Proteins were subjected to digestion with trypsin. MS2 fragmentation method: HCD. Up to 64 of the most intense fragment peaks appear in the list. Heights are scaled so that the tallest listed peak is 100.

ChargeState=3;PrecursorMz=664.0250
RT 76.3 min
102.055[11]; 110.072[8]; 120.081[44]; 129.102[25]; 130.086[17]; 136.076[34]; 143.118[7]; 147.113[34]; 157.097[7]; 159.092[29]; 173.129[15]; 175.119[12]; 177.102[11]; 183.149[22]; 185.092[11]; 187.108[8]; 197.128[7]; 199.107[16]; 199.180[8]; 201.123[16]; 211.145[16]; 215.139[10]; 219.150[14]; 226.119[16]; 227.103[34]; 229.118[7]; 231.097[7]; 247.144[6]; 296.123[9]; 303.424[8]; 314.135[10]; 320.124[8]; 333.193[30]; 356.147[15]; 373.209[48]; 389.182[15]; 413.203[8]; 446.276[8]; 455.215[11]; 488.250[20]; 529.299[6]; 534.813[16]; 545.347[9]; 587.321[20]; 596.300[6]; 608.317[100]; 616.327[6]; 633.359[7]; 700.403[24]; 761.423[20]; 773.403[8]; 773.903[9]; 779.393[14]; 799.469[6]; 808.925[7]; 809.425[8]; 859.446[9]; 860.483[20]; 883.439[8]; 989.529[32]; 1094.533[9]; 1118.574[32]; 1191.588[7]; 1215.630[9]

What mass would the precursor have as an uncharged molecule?
Subtract 1.00728 from the m/z and multiply the result by 3: 1989.053 Da.

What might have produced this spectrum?
PQYVVLVPSEVYSGVPEK (0.99)

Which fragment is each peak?
102.055 immonium E, 129.102 y1-H2O, 130.086 y1-NH3, 136.076 immonium Y, 147.113 y1, 187.108 y3(2+), 226.119 b2, 296.123 internal-PSE-H2O, 314.135 internal-PSE, 373.209 y3, 389.182 b3, 413.203 internal-VPSE, 488.250 b4, 529.299 y5, 587.321 b5, 596.300 y11(2+), 616.327 y6, 700.403 b6, 779.393 y7, 799.469 b7, 1094.533 y10, 1191.588 y11

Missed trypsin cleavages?
It has none.

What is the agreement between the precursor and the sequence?
By calculation the m/z is 664.0226, which means an error of +3.7 ppm.

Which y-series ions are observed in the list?
y1, y3, y5, y6, y7, y10 and y11.